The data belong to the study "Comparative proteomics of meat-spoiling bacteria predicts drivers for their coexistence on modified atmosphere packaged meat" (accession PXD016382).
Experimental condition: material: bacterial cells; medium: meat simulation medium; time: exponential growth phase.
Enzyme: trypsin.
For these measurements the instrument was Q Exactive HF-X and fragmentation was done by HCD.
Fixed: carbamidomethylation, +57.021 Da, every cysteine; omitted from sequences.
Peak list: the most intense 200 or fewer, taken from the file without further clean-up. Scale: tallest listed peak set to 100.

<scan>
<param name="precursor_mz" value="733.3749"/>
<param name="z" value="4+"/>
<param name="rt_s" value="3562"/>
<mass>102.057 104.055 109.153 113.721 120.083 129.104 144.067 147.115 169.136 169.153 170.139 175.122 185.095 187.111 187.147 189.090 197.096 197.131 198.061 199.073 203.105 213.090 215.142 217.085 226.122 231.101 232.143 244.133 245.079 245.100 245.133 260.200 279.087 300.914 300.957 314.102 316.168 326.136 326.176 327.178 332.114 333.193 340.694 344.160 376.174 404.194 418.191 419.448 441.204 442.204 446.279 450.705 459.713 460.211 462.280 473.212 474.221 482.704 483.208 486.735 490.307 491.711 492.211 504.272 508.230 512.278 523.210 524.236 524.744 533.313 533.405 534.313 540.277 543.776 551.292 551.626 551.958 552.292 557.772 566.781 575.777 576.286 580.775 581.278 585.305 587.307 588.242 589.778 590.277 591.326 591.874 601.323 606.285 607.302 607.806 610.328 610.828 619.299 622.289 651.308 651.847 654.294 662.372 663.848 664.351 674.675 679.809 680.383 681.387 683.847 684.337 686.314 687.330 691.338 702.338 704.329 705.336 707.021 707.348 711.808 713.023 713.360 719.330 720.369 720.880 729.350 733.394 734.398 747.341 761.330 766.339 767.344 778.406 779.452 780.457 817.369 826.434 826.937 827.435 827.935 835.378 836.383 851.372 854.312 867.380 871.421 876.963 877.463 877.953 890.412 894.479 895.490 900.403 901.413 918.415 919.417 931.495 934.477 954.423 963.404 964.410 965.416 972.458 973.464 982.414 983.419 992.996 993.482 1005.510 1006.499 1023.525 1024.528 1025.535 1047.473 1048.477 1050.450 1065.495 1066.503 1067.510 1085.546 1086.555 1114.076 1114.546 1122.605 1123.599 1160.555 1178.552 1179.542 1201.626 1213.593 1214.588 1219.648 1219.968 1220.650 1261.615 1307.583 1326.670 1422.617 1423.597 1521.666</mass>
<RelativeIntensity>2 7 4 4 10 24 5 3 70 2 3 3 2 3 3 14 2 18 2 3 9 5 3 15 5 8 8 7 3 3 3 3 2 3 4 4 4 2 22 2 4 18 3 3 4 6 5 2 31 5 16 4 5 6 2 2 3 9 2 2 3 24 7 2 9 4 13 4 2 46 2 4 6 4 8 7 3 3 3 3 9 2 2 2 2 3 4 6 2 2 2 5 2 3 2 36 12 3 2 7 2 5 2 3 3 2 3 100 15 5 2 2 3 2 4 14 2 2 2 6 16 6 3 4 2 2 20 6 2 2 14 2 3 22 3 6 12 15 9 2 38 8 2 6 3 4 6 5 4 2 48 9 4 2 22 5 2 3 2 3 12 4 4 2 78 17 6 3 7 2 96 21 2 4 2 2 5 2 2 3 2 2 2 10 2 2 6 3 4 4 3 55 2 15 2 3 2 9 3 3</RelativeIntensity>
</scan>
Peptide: TEDEKTPYTITPDILGALHEDEAMLK, highly likely
PTMs: none
Monoisotopic mass: 2929.4267 Da
Precursor mass error: +14.9 ppm
Share of listed intensity explained: 22%
Cleavages seen: 16 of 25
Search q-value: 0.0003
From protein: Cof-type HAD-IIB family hydrolase (BTBSAS_90003, A0A1D2LPH8)
Order not shown by the fragments: T1-E2, D3-T6, P7-Y8, P12-D13, G16-A17, E20-D21, A23-M24
Peaks accounted for:
147.115,y1
260.200,y2
462.280,y4
591.326,y5
835.378,y7
418.191,y7(2+)
972.458,y8
486.735,y8(2+)
1085.546,y9
1213.593,y11
607.302,y11(2+)
1326.670,y12
663.848,y12(2+)
720.369,y13(2+)
826.434,y15(2+)
551.292,y15(3+)
876.963,y16(2+)
1114.076,y20(2+)
231.101,b2
704.329,b6
964.410,b8
1065.495,b9
1178.552,b10
589.778,b10(2+)
129.104,y1-H2O
817.369,y7-H2O
1219.648,y22-H2O(2+)
213.090,b2-H2O
686.314,b6-H2O
1047.473,b9-H2O
524.236,b9-H2O(2+)
1160.555,b10-H2O
580.775,b10-H2O(2+)
1261.615,b11-H2O
203.105,a2
102.057,E immonium
104.055,M immonium
551.626,y15(3+) M+1
551.958,y15(3+) M+2
552.292,y15(3+) M+3
581.278,b10-H2O(2+) M+1
590.277,b10(2+) M+1
607.806,y11(2+) M+1
664.351,y12(2+) M+1
705.336,b6 M+1
826.937,y15(2+) M+1
827.435,y15(2+) M+2
827.935,y15(2+) M+3
836.383,y7 M+1
877.463,y16(2+) M+1
965.416,b8 M+1
973.464,y8 M+1
1048.477,b9-H2O M+1
1066.503,b9 M+1
1067.510,b9 M+2
1086.555,y9 M+1
1214.588,y11 M+1